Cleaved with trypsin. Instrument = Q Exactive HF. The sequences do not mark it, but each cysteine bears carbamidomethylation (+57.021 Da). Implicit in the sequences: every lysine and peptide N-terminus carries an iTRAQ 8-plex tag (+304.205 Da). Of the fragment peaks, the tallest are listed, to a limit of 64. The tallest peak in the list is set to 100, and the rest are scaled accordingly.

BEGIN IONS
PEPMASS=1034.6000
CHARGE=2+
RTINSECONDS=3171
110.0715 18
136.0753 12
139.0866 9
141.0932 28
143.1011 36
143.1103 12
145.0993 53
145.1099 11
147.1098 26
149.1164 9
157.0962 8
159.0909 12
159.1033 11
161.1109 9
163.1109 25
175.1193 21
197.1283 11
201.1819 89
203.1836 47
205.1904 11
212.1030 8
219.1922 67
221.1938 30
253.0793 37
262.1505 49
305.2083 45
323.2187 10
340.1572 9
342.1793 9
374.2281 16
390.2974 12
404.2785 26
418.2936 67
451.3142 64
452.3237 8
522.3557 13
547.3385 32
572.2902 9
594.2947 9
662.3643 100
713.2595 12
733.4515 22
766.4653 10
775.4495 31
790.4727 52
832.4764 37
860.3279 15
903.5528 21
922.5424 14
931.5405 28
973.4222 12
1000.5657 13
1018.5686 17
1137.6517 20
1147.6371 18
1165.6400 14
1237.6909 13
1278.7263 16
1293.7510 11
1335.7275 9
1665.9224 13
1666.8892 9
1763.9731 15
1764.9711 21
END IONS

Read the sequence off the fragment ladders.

The neutral mass is 2067.185 Da for the 2+ precursor at m/z 1034.6000.

y ions read from the C-terminal end; the starting point is water plus a proton (19.018):
y1 451.3142: +432.2964 = K(+304.21)
y2 522.3557: +71.0415 = A
y4 733.4515: +211.0958 = a gap (could be N + P, in either order)
y5 790.4727: +57.0212 = G
y6 903.5528: +113.0801 = L/I
y8 1137.6517: +234.0989 = a gap (could be A + Y, or F + S, or H + P, in either order)
y? 1293.7510: +156.0993 = a gap (could be R, or G + V, in either order)
Last y ion to whole peptide (MH+): 774.44 = a gap, left open

The b-ion series, read from the N-terminus, with a start of 1.007 (one proton):
b1 418.2936: +417.2863 = L/I with the terminal +304.21
b2 547.3385: +129.0449 = E
b3 662.3643: +115.0258 = D
b4 775.4495: +113.0852 = L/I
b5 832.4764: +57.0269 = G
b6 931.5405: +99.0641 = V
b7 1018.5686: +87.0281 = S
b8 1165.6400: +147.0714 = F
b9 1278.7263: +113.0863 = L/I

Result: LEDLGVSFLG[211.0958]AK, incomplete where a mass is shown. Any L could be I.

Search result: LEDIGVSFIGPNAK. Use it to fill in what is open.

PN weighs 211.096, for the gap of 211.0958.
Peptide mass: 2067.183 Da (calculated).

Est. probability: 99%
Fragment assignments: 390.2974 -> a1 | 418.2936 -> b1 | 451.3142 -> y1 | 522.3557 -> y2 | 547.3385 -> b2 | 662.3643 -> b3 | 733.4515 -> y4 | 775.4495 -> b4 | 790.4727 -> y5 | 832.4764 -> b5 | 903.5528 -> y6 | 931.5405 -> b6 | 1000.5657 -> b7-18 | 1018.5686 -> b7 | 1137.6517 -> y8 | 1147.6371 -> b8-18 | 1165.6400 -> b8 | 1278.7263 -> b9 | 1293.7510 -> y10 | 1335.7275 -> b10